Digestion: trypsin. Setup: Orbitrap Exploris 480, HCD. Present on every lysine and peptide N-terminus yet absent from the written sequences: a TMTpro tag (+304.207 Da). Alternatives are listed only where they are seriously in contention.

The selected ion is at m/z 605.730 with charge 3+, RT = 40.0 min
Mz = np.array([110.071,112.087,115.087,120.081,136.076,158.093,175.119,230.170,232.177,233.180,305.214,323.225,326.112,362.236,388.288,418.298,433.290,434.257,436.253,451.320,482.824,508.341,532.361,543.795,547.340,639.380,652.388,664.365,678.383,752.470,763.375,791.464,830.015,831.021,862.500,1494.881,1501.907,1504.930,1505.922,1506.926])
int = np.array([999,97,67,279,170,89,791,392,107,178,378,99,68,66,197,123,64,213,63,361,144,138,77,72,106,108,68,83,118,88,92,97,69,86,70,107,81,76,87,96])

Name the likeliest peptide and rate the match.
- GKAVVLMGK (confidence 99%)

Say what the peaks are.
305.214 (intact tag), 362.236 (b1), 433.290 (b3^2+), 451.320 (y1), 482.824 (b4^2+), 508.341 (y2), 532.361 (b5^2+), 639.380 (y3), 752.470 (y4)

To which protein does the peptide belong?
Large ribosomal subunit protein uL10 (RPLP0, P05388), residues 49 to 57.

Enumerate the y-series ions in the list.
y1, y2, y3 and y4.

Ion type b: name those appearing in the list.
b1, b3, b4 and b5.